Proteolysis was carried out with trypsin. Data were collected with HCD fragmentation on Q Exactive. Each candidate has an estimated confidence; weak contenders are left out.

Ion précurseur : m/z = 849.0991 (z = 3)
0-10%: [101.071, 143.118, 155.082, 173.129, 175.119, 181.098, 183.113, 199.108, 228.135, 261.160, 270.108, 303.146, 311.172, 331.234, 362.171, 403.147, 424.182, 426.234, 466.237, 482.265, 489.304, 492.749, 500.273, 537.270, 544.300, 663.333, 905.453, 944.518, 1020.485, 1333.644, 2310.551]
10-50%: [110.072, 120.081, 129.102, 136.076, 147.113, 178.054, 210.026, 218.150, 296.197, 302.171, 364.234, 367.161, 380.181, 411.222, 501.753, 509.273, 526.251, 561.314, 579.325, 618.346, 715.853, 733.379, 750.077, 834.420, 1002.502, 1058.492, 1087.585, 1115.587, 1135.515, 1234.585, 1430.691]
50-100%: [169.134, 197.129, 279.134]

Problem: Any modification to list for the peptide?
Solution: Nope.

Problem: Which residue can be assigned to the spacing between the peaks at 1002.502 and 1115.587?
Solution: The observed gap, 113.085, agrees with the residue mass of leucine or isoleucine (L/I), 113.084.

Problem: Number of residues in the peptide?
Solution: 25 residues long.

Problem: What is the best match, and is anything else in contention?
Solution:
- LLHSQPGPDGIPVVDDATDESAIAK, probability 0.99

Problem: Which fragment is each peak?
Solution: 101.071 = immonium Q, 110.072 = immonium H, 129.102 = y1-18, 147.113 = y1, 218.150 = y2, 270.108 = int(GPD), 296.197 = int(PVV), 331.234 = y3, 364.234 = b3, 367.161 = int(PGPD), 403.147 = int(DDAT), 411.222 = int(PVVD), 424.182 = int(PGPDG), 489.304 = y5, 492.749 = b10-18^2, 501.753 = b10^2, 526.251 = int(PVVDD), 537.270 = int(PGPDGI), 561.314 = b5-18, 579.325 = b5, 618.346 = y6, 715.853 = y14^2, 733.379 = y7, 834.420 = y8, 905.453 = y9, 1002.502 = b10, 1020.485 = y10, 1087.585 = a11, 1115.587 = b11, 1135.515 = y11, 1234.585 = y12, 1333.644 = y13, 1430.691 = y14

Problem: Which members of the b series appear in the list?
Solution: b3, b5, b10 and b11.